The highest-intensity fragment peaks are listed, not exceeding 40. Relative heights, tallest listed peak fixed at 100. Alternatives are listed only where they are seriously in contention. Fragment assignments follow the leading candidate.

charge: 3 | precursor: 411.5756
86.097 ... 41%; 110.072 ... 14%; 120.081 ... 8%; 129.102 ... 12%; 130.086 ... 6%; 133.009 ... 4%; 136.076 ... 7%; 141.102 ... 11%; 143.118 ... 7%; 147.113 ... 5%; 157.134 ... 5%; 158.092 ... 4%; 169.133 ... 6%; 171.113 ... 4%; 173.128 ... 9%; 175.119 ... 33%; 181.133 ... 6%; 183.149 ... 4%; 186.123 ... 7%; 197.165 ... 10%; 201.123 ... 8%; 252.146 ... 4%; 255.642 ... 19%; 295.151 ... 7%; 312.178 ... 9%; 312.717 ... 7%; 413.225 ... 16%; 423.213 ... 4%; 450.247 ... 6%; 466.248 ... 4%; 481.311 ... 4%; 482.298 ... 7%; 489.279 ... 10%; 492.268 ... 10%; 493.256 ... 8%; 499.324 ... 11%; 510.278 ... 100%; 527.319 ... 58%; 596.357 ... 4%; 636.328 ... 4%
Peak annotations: 175.119: y1, 312.178: y2, 413.225: y3, 510.278: y4, 255.642: y4++, 186.123: b1, 527.319: b4, 158.092: y1-NH3, 295.151: y2-NH3, 492.268: y4-H2O, 493.256: y4-NH3, 466.248: y8-NH3++, 499.324: a4, 86.097: imm. L/I, 110.072: imm. H
Top candidate: (cam)-KVELPVPTHR
Est. probability: 40%
Other candidates: K(cam)VELPVPTHR (confidence 35%); KVE(cam)LPVPTHR (confidence 10%)
The site of the modification is ambiguous.
Source protein: Large ribosomal subunit protein uL4m (MRPL4, Q9BYD3)
Protein positions: 50-59
Taxon: Homo sapiens

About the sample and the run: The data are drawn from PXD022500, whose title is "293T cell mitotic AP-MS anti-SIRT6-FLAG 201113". Biological source: Homo sapiens. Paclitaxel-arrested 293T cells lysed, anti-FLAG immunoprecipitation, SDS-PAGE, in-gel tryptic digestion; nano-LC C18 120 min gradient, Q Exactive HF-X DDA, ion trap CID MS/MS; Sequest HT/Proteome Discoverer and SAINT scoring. Conditions of this sample: strain: HEK293T; material: cells; treatment: paclitaxel (mitotic arrest); time: mitosis; medium: DMEM with 10% fetal bovine serum; extract: anti-FLAG immunoprecipitation, in-gel digest. The digest was prepared with trypsin. Fragmentation used: HCD.